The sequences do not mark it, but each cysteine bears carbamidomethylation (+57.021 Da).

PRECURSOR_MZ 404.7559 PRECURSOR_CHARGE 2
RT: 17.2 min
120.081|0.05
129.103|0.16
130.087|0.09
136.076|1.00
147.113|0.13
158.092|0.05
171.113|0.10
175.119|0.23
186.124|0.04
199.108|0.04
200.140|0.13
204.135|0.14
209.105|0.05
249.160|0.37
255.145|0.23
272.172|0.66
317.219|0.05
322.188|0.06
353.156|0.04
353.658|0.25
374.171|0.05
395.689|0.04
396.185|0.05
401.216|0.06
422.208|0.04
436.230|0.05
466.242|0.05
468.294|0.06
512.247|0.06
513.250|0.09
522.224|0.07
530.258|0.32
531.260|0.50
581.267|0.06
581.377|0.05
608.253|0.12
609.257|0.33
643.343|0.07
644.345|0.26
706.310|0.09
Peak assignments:
147.113 → y1 +K
581.377 → y5
436.230 → b4
129.103 → y1-18
130.087 → y1-17
200.140 → a2
Call: NIHALIK, highly likely, 90%
Molecular formula: C37H65N11O9 | Intensity explained: 10% | Bonds covered: 3 of 6 | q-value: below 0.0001 | Stretches of unproven order: N1-I2, H3-A4

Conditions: In terms of species, the sample is from Moorella thermoacetica ATCC 39073. Proteins were cut into peptides with trypsin. Note that the data were acquired on Orbitrap Fusion Lumos with HCD fragmentation.